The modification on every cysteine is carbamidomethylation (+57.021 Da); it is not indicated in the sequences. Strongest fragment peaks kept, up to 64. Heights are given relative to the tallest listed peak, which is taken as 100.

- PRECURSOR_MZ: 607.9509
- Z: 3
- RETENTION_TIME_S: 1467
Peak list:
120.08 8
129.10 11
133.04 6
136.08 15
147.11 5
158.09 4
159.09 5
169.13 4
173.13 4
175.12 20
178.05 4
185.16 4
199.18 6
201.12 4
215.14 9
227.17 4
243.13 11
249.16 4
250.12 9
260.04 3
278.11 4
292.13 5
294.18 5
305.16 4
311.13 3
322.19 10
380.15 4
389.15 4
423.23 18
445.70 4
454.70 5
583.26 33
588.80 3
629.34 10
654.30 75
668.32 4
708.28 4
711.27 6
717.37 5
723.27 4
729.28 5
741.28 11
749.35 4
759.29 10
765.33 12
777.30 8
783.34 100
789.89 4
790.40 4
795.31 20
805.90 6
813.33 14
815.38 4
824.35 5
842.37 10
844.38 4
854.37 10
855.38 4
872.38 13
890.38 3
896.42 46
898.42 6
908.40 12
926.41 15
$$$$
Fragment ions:
y_6	783.34
y_5	654.30
y_7	896.42
y_4	583.26
y_1	175.12
b_6-H2O	795.31
y_3	423.23
b_7	926.41
b_6	813.33
y_6-H2O	765.33
b_7-H2O	908.40
int. LE	243.13
y_2	322.19
int. LE-CO	215.14
Imm-F	120.08
a_7	898.42
int. LL-CO	199.18
Imm-C(cam)	133.04
b_13++	824.35
y_4++	292.13
b_7-H2O++	454.70
b_5-H2O	708.28
int. LL	227.17
int. SL-CO	173.13
y_2-NH3	305.16
y_1-NH3	158.09
int. SL	201.12
b_4-H2O++	311.13
Top candidate: K(+162.05)CSTSSLLEACTFR (confidence 70%)
Neutral mass: 1820.831 Da

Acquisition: Organism(s): Homo sapiens. Conditions of this sample: material: serum; clinical group: HLA-conferred type 1 diabetes risk; time: time of delivery. Cleaved with trypsin. Recorded with HCD fragmentation (instrument: Q Exactive HF).